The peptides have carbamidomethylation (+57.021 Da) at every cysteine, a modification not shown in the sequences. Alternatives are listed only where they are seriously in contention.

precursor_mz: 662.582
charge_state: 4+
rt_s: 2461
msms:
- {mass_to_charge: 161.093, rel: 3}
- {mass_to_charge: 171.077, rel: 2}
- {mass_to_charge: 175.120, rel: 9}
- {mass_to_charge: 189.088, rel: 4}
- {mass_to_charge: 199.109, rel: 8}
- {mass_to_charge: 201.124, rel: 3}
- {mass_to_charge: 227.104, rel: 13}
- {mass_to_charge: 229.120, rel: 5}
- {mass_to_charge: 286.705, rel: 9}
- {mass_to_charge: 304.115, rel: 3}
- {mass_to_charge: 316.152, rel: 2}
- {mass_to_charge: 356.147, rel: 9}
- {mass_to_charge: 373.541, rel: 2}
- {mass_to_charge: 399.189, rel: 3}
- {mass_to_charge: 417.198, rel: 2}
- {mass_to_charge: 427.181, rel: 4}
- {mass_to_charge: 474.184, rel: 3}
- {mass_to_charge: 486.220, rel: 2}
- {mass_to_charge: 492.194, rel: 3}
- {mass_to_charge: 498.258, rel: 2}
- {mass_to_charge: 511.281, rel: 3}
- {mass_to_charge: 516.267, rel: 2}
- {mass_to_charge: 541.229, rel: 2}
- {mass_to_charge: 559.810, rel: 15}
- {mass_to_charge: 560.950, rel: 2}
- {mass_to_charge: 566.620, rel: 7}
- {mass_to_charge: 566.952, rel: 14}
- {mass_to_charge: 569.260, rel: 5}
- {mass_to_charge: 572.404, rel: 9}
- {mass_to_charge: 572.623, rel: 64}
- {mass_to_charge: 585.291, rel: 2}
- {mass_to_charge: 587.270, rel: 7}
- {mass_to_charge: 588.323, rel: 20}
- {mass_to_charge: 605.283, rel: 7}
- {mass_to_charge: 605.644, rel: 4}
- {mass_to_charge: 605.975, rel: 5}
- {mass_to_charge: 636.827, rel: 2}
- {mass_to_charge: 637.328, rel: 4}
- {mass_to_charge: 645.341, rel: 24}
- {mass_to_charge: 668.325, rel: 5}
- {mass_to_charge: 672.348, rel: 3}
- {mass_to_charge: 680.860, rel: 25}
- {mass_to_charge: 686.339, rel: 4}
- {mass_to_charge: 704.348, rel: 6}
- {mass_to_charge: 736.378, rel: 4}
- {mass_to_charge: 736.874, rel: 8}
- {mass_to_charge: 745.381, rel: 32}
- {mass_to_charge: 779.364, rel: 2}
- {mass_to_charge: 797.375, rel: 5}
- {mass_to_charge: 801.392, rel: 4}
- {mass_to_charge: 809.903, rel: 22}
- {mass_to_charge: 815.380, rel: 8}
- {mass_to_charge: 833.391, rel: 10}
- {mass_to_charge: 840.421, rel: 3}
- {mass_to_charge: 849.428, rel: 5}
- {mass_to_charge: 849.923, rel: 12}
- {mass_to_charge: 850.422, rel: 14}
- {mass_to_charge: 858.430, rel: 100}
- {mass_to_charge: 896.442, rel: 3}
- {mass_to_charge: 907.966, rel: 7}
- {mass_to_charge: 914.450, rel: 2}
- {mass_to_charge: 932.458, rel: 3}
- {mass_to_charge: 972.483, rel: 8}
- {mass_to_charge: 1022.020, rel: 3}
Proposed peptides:
* TSTSDLVEVPEEANGPGGGYDLRKR (confidence 99%)
Molecular formula: C111H179N33O42
Calculated monoisotopic mass: 2646.2885 Da
Matched intensity: 90%
Bond coverage: 16 of 24
Protein: SH3 and cysteine-rich domain-containing protein (STAC, Q99469)
Neutral mass: 2646.299 Da
Ion assignments: 858.430 (y16²⁺), 572.623 (y16³⁺), 745.381 (y14²⁺), 680.860 (y13²⁺), 645.341 (y12²⁺), 809.903 (y15²⁺), 588.323 (y11²⁺), 559.810 (y10²⁺), 850.422 (y16-NH3²⁺ 13C), 227.104 (int PE), 849.923 (y16-NH3²⁺), 833.391 (b8), 572.404 (y4), 356.147 (int PEE), 175.120 (y1), 286.705 (y4²⁺), 199.109 (int PE-CO), 736.874 (y14-NH3²⁺), 815.380 (b8-H2O), 972.483 (y18²⁺), 605.283 (b6), 587.270 (b6-H2O), 907.966 (y17²⁺), 704.348 (b7), 849.428 (y24³⁺), 605.975 (y17³⁺ 13C), 229.120 (int DL), 801.392 (y15-NH3²⁺), 427.181 (int PEEA), 736.378 (y14-H2O²⁺), 686.339 (b7-H2O), 189.088 (b2), 605.644 (y17³⁺), 672.348 (y13-NH3²⁺), 932.458 (b9), 201.124 (int DL-CO), 492.194 (b5), 161.093 (a2), 1022.020 (y19²⁺), 304.115 (int TSD), 474.184 (b5-H2O), 511.281 (y9²⁺), 417.198 (int TSDL), 914.450 (b9-H2O), 636.827 (y12-NH3²⁺), 541.229 (int PEEAN), 373.541 (y10³⁺), 171.077 (b2-H2O), 316.152 (int SDL)

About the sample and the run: Organism of origin: Homo sapiens. Proteolysis was carried out with trypsin. The peptide ions were fragmented by HCD.